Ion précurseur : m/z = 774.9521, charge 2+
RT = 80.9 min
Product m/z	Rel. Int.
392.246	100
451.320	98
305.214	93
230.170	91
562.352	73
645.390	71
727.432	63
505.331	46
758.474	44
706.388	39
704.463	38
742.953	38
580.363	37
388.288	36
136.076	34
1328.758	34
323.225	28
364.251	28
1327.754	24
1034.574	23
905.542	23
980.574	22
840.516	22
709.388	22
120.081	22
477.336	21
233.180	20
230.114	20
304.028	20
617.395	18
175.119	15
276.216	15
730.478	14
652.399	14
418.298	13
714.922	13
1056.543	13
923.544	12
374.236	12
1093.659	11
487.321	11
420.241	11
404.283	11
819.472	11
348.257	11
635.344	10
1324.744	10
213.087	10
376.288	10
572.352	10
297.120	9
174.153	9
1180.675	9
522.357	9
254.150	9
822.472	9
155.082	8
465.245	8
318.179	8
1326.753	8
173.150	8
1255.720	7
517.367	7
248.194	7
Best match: (tmtpro)-SLGM(ox)IFEK(tmtpro)
Certainty: 99%
Modifications: a TMTpro tag on the N-terminus, oxidation on M4 and a TMTpro tag on K8; Theoretical neutral mass: 1547.8878 Da; Error: +1.2 ppm; Matched intensity: 53%; Cleavages seen: 7 of 7; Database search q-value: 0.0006; Source protein: Ornithine transcarbamylase, mitochondrial (Otc, P00481); Residues: 81-88; Organism: Rattus norvegicus; Measured neutral mass: 1547.890 Da; Order taken from the database: none
Assignments: [(120.08, "F immonium"), (305.21, "tag ion"), (364.25, "a(1)"), (392.25, "b(1)"), (451.32, "y(1)"), (477.34, "a(2)"), (487.32, "b(2)-H2O"), (505.33, "b(2)"), (562.35, "b(3)"), (580.36, "y(2)"), (645.39, "b(4)-CH4SO"), (709.39, "b(4)"), (727.43, "y(3)"), (742.95, "precursor-CH4SO 2+"), (758.47, "b(5)-CH4SO"), (822.47, "b(5)"), (840.52, "y(4)"), (905.54, "b(6)-CH4SO"), (980.57, "y(6)-CH4SO"), (1093.66, "y(7)-CH4SO")]

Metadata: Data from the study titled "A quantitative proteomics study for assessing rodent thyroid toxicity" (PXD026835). Organism: Rattus norvegicus. Sample conditions: strain: Wistar (RjHan:WI), male; material: liver; fraction: 1. The sample was digested using trypsin. Recorded with HCD fragmentation (instrument: Q Exactive HF).